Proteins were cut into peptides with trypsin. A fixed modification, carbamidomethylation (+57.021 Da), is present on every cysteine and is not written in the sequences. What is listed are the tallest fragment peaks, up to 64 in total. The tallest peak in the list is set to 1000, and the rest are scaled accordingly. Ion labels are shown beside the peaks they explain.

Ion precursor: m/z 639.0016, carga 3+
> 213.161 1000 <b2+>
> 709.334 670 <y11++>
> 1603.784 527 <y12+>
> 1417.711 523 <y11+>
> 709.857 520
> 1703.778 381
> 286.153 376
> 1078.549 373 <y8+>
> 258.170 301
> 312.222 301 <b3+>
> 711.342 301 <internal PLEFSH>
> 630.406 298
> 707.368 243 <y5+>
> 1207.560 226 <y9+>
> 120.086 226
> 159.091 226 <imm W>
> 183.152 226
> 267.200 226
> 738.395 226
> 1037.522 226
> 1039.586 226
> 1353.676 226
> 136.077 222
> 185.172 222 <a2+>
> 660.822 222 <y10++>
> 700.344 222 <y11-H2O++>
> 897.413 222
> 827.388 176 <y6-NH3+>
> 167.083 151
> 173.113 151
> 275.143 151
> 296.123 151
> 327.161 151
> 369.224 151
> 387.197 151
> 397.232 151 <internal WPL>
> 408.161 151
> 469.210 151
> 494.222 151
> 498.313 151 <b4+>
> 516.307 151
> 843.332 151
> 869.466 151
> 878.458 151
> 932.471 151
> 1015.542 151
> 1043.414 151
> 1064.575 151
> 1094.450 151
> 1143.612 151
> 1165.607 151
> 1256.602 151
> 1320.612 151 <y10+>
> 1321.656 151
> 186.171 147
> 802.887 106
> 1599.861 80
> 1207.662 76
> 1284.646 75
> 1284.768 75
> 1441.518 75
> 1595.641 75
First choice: VLVWPLEFSHWM(+15.99)NLK
Assignment confidence: high
Alternatives: none close
Modifications: oxidation on M12; Monoisotopic mass: 1913.9862 Da; Matched intensity: 41%; Precursor neutral mass: 1913.983 Da